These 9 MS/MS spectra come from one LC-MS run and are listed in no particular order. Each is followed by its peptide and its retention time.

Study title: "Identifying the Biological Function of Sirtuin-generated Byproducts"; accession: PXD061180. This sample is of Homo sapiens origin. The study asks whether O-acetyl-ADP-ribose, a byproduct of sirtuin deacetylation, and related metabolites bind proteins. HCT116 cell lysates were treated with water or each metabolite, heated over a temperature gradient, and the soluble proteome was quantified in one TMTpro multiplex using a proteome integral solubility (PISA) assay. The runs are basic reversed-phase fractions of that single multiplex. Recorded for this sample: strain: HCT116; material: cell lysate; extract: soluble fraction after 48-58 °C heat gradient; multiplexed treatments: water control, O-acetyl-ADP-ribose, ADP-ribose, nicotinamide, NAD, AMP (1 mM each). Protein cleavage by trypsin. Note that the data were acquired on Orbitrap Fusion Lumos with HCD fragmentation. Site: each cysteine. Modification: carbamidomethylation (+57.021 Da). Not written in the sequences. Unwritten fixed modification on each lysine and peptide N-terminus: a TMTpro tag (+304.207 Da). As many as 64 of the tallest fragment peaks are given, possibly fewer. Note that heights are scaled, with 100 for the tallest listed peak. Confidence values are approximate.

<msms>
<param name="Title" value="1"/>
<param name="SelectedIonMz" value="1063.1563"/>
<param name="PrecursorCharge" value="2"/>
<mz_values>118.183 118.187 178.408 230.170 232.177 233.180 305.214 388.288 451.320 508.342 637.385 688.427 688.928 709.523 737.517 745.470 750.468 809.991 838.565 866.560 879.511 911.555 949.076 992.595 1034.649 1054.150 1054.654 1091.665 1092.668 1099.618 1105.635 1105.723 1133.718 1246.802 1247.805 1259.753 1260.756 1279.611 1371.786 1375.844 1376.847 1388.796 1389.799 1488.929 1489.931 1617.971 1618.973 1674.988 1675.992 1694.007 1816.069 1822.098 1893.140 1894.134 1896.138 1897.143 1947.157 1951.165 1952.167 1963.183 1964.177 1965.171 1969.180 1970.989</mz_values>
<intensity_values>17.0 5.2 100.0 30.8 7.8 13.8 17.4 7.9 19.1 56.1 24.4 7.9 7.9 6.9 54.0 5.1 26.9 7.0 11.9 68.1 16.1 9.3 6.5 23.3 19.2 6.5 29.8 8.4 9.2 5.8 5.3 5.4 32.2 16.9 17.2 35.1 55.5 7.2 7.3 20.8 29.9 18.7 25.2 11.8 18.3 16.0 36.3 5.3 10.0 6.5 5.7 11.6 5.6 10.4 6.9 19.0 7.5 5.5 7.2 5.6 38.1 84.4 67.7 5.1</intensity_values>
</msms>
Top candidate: KEPAVLELEGK
Confidence: confident, 99%
Identified fragments: 305.214 is cleaved tag, 451.320 is y(1), 508.342 is y(2), 637.385 is y(3), 688.427 is b(7)++, 688.928 is b(7)++ iso1, 709.523 is a(1), 737.517 is b(1), 750.468 is y(4), 838.565 is a(2), 866.560 is b(2), 879.511 is y(5), 992.595 is y(6), 1034.649 is b(4), 1054.150 is parent-H2O++, 1091.665 is y(7), 1092.668 is y(7) iso1, 1105.723 is a(5), 1133.718 is b(5), 1246.802 is b(6), 1247.805 is b(6) iso1, 1259.753 is y(9), 1375.844 is b(7), 1376.847 is b(7) iso1, 1388.796 is y(10), 1389.799 is y(10) iso1, 1488.929 is b(8), 1489.931 is b(8) iso1, 1617.971 is b(9), 1674.988 is b(10), 1675.992 is b(10) iso1
Recorded at 45.8 min

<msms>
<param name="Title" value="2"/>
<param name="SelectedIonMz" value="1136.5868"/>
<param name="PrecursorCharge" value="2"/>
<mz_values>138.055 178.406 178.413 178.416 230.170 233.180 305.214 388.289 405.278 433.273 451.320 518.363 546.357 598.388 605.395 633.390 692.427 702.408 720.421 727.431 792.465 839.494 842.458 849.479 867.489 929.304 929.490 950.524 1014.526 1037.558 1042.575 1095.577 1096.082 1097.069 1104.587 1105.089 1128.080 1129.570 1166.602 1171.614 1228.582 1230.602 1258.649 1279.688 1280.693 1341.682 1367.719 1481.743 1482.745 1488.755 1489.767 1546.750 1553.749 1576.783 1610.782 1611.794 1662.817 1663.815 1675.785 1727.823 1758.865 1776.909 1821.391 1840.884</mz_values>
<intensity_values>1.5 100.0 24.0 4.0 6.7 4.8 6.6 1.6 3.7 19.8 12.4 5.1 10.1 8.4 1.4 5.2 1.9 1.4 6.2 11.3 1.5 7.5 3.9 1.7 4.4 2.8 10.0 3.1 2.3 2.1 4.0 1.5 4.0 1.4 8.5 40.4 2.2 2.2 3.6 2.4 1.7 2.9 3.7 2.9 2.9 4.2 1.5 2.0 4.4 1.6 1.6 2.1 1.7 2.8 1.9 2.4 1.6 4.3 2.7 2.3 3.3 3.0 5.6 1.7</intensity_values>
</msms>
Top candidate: QISSFM[Oxidation]SEISDEFK
Confidence: confident, 99%
Identified fragments: 305.214 is cleaved tag, 405.278 is a(1), 433.273 is b(1), 451.320 is y(1), 518.363 is a(2), 546.357 is b(2), 598.388 is y(2), 605.395 is a(3), 633.390 is b(3), 692.427 is a(4), 702.408 is b(4)-H2O, 720.421 is b(4), 727.431 is y(3), 839.494 is a(5), 842.458 is y(4), 849.479 is b(5)-H2O, 867.489 is b(5), 929.490 is y(5), 950.524 is b(6)-CH4SO, 1014.526 is b(6), 1037.558 is b(7)-CH4SO, 1042.575 is y(6), 1104.587 is parent-CH4SO++, 1128.080 is parent-NH3++, 1166.602 is b(8)-CH4SO, 1171.614 is y(7), 1230.602 is b(8), 1258.649 is y(8), 1279.688 is b(9)-CH4SO, 1280.693 is b(9)-CH4SO iso1, 1341.682 is y(9)-CH4SO, 1481.743 is b(11)-CH4SO, 1488.755 is y(10)-CH4SO, 1489.767 is y(10)-CH4SO iso1, 1610.782 is b(12)-CH4SO, 1611.794 is b(12)-CH4SO iso1, 1662.817 is y(12)-CH4SO
Recorded at 69.1 min

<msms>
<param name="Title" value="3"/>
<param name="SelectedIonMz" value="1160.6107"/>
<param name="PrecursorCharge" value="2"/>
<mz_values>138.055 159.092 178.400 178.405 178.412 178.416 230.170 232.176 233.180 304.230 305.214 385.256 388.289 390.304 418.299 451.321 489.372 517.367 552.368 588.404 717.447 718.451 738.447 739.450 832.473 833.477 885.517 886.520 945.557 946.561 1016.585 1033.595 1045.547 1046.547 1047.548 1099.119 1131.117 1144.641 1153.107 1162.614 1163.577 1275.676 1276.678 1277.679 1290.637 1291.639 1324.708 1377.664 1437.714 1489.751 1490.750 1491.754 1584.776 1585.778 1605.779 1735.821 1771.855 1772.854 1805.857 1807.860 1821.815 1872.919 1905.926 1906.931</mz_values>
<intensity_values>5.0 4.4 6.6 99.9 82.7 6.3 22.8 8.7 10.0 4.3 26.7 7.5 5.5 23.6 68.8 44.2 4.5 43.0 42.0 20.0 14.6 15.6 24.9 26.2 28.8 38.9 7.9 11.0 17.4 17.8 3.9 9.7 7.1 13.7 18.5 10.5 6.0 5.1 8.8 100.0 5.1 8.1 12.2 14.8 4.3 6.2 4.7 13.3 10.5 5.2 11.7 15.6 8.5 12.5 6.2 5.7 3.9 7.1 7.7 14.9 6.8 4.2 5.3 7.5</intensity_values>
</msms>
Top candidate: LVAEDLSQDCFWTK
Confidence: confident, 99%
Identified fragments: 159.092 is W immonium, 305.214 is cleaved tag, 390.304 is a(1), 418.299 is b(1), 451.321 is y(1), 489.372 is a(2), 517.367 is b(2), 552.368 is y(2), 588.404 is b(3), 717.447 is b(4), 738.447 is y(3), 832.473 is b(5), 885.517 is y(4), 945.557 is b(6), 946.561 is b(6) iso1, 1045.547 is y(5), 1275.676 is b(9), 1276.678 is b(9) iso1, 1277.679 is b(9) iso2, 1585.778 is y(10)-H2O
Recorded at 82.4 min

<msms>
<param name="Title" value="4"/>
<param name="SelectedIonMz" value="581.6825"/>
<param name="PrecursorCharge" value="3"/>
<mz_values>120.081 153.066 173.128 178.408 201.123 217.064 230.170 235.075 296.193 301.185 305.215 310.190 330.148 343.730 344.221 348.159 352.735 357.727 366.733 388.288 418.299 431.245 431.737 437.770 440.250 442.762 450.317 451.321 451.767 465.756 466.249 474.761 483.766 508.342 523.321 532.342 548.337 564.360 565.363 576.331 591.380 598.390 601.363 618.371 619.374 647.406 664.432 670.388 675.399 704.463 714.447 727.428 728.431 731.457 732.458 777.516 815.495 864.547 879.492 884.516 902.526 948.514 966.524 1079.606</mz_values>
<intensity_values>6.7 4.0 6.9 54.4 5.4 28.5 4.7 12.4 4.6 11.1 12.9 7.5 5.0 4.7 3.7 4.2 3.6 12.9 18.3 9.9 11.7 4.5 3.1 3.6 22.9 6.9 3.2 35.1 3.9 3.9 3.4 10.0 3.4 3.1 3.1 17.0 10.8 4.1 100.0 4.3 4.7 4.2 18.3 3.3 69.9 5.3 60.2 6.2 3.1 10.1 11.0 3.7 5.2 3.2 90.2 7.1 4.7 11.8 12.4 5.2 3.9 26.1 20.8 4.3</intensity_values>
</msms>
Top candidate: LNSLM[Oxidation]SLVNK
Confidence: confident, 99%
Identified fragments: 173.128 is internal SL-CO, 201.123 is internal SL, 217.064 is internal M[Oxidation]S-H2O, 235.075 is internal M[Oxidation]S, 305.215 is cleaved tag, 330.148 is internal SLM[Oxidation]-H2O, 348.159 is internal SLM[Oxidation], 418.299 is b(1), 451.321 is y(1), 532.342 is b(2), 548.337 is y(2)-NH3, 565.363 is y(2), 591.380 is a(3), 601.363 is b(3)-H2O, 619.374 is b(3), 647.406 is y(3)-NH3, 664.432 is y(3), 704.463 is a(4), 714.447 is b(4)-H2O, 732.458 is b(4), 777.516 is y(4), 815.495 is b(5)-CH4SO, 864.547 is y(5), 879.492 is b(5), 902.526 is b(6)-CH4SO, 948.514 is b(6)-H2O, 966.524 is b(6), 1079.606 is b(7)
Recorded at 69.4 min

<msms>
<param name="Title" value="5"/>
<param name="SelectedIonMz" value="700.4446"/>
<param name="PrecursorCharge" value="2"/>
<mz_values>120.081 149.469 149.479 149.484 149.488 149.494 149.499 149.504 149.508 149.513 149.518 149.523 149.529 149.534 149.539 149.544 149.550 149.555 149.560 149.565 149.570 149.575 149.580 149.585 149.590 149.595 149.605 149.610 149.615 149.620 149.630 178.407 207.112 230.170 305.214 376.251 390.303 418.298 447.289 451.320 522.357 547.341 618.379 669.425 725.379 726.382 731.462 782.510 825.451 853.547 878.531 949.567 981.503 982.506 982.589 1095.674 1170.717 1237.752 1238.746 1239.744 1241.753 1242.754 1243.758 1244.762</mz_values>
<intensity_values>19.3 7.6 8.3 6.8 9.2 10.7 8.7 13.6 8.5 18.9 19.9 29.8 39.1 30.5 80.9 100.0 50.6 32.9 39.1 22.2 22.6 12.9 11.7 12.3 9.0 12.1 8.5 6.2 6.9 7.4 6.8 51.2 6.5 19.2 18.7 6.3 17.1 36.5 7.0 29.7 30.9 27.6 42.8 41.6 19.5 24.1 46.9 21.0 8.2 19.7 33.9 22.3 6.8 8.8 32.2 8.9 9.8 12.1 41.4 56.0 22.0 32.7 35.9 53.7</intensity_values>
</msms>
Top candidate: IEAIFAK
Confidence: probable, 85%
Alternative assignments: LEALFAK - unlikely, 10%
I/L variants: identical fragment masses.
Identified fragments under the best match: 120.081 is F immonium, 305.214 is cleaved tag, 390.303 is a(1), 418.298 is b(1), 451.320 is y(1), 522.357 is y(2), 547.341 is b(2), 618.379 is b(3), 669.425 is y(3), 731.462 is b(4), 782.510 is y(4), 853.547 is y(5), 878.531 is b(5), 949.567 is b(6), 982.589 is y(6)
Recorded at 70.6 min

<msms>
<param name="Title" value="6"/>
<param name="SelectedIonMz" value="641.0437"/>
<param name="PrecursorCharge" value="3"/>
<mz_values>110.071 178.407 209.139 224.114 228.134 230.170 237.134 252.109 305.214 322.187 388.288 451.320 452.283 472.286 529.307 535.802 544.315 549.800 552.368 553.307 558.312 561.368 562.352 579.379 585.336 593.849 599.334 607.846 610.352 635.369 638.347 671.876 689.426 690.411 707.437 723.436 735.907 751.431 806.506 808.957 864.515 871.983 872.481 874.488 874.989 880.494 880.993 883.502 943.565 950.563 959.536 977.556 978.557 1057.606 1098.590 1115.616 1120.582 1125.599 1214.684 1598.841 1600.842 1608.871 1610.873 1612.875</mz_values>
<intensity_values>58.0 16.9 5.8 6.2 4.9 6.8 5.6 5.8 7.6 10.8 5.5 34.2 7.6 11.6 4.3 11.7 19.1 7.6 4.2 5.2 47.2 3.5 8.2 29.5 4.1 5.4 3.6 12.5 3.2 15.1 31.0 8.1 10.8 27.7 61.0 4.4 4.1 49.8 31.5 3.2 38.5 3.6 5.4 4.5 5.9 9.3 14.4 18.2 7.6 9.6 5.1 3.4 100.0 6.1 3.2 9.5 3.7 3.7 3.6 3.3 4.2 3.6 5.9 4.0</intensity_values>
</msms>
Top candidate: FGELLNHVQQK
Confidence: confident, 99%
Identified fragments: 110.071 is H immonium, 209.139 is internal HV-CO, 224.114 is internal NH-CO, 228.134 is internal LN, 237.134 is internal HV, 252.109 is internal NH, 305.214 is cleaved tag, 451.320 is y(1), 452.283 is b(1), 472.286 is y(5)++, 529.307 is y(6)++, 549.800 is b(7)-NH3++, 558.312 is b(7)++, 561.368 is y(2)-H2O, 562.352 is y(2)-NH3, 579.379 is y(2), 599.334 is b(8)-NH3++, 607.846 is b(8)++, 610.352 is a(3), 635.369 is parent-NH3+++, 638.347 is b(3), 671.876 is b(9)++, 689.426 is y(3)-H2O, 690.411 is y(3)-NH3, 707.437 is y(3), 723.436 is a(4), 735.907 is b(10)++, 751.431 is b(4), 806.506 is y(4), 864.515 is b(5), 943.565 is y(5), 950.563 is a(6), 978.557 is b(6), 1057.606 is y(6), 1098.590 is b(7)-NH3, 1115.616 is b(7), 1214.684 is b(8)
Recorded at 52.4 min

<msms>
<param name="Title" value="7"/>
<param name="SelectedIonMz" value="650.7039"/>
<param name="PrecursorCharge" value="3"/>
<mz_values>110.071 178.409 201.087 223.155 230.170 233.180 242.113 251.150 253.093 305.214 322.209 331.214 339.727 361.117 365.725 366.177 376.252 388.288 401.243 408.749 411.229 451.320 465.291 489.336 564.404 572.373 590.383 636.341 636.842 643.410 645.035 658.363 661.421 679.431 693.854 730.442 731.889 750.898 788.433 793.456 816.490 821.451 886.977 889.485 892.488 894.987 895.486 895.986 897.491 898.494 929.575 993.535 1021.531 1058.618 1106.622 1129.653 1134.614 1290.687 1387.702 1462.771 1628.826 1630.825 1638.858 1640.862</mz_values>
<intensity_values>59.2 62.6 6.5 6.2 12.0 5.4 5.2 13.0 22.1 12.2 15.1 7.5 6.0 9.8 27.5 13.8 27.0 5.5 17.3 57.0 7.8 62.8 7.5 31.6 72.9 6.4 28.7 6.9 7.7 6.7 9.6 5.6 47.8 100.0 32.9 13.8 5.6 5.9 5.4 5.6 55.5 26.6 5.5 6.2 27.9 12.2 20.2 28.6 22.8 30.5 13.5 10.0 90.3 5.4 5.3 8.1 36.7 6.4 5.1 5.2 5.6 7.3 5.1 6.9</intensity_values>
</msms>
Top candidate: AITACAELHDLK
Confidence: confident, 99%
Identified fragments: 110.071 is H immonium, 201.087 is internal AE, 223.155 is internal LH-CO, 251.150 is internal LH, 253.093 is internal HD, 305.214 is cleaved tag, 331.214 is y(3)-H2O++, 361.117 is internal CAE, 366.177 is internal LHD, 376.252 is b(1), 408.749 is y(4)++, 451.320 is y(1), 465.291 is y(5)++, 489.336 is b(2), 564.404 is y(2), 572.373 is b(3)-H2O, 590.383 is b(3), 636.341 is b(9)++, 636.842 is b(9)++ iso1, 643.410 is b(4)-H2O, 661.421 is b(4), 679.431 is y(3), 693.854 is b(10)++, 793.456 is a(5), 816.490 is y(4), 821.451 is b(5), 892.488 is b(6), 929.575 is y(5), 993.535 is a(7), 1021.531 is b(7), 1058.618 is y(6), 1106.622 is a(8), 1129.653 is y(7), 1134.614 is b(8)
Recorded at 41.7 min

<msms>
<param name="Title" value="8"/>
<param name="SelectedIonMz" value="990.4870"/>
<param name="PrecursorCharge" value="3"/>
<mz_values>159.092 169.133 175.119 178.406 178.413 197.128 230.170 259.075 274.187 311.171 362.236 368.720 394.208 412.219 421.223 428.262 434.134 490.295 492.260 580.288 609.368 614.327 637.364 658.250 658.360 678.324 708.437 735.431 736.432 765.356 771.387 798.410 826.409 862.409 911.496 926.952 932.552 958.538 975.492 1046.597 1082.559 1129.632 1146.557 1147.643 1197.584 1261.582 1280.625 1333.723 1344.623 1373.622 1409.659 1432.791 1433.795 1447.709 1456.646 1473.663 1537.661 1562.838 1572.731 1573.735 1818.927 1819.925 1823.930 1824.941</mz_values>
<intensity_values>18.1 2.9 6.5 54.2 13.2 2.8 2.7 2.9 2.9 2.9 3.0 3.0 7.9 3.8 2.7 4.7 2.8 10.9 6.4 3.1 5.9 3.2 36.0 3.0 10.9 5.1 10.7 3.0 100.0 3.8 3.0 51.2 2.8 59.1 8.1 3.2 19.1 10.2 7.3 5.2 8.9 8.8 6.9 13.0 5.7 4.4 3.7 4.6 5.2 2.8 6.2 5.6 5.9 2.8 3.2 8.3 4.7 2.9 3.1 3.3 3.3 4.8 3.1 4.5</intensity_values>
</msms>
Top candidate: GQFVPVGGTWVEM[Oxidation]DGNLPSGEAM[Oxidation]VR
Confidence: confident, 99%
Identified fragments: 159.092 is W immonium, 169.133 is internal VP-CO, 175.119 is y(1), 197.128 is internal VP, 274.187 is y(2), 311.171 is internal PVGG, 362.236 is b(1), 412.219 is internal NLPS, 421.223 is y(3), 428.262 is y(4)-CH4SO, 434.134 is internal M[Oxidation]DGN, 490.295 is b(2), 492.260 is y(4), 609.368 is a(3), 614.327 is y(6)-CH4SO, 637.364 is b(3), 678.324 is y(6), 708.437 is a(4), 736.432 is b(4), 765.356 is y(7), 798.410 is y(8)-CH4SO, 862.409 is y(8), 911.496 is y(9)-CH4SO, 932.552 is b(6), 975.492 is y(9), 1046.597 is b(8), 1082.559 is y(11)-CH4SO, 1129.632 is b(9)-H2O, 1146.557 is y(11), 1147.643 is b(9), 1197.584 is y(12)-CH4SO, 1261.582 is y(12), 1333.723 is b(10), 1344.623 is y(13)-CH4SO, 1432.791 is b(11), 1433.795 is b(11) iso1, 1473.663 is y(14)-CH4SO, 1537.661 is y(14), 1572.731 is y(15)-CH4SO, 1573.735 is y(15)-CH4SO iso1
Recorded at 66.6 min

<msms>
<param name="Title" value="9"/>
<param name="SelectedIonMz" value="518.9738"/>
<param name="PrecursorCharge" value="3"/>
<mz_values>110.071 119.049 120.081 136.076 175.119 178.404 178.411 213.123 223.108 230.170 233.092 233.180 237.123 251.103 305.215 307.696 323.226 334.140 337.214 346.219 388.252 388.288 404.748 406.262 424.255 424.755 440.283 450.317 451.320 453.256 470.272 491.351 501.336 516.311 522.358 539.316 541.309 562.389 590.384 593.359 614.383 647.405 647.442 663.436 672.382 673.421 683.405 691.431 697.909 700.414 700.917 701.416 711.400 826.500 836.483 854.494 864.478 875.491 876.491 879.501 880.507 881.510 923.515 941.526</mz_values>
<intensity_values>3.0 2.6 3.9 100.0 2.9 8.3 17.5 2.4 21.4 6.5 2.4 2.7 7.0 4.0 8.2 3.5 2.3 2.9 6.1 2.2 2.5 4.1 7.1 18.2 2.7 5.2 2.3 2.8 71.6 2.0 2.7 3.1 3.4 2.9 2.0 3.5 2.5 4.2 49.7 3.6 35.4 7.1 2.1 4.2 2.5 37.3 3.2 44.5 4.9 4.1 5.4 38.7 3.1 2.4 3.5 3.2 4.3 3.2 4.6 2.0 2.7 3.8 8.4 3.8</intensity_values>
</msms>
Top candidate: TLATYSYK
Confidence: confident, 99%
Identified fragments: 136.076 is Y immonium, 223.108 is internal YS-CO, 233.092 is internal YS-H2O, 251.103 is internal YS, 305.215 is cleaved tag, 307.696 is y(2)++, 406.262 is b(1), 451.320 is y(1), 491.351 is a(2), 501.336 is b(2)-H2O, 562.389 is a(3), 590.384 is b(3), 614.383 is y(2), 663.436 is a(4), 673.421 is b(4)-H2O, 683.405 is y(3)-H2O, 691.431 is b(4), 701.416 is y(3), 826.500 is a(5), 836.483 is b(5)-H2O, 854.494 is b(5), 864.478 is y(4), 923.515 is b(6)-H2O, 941.526 is b(6)
Recorded at 28.4 min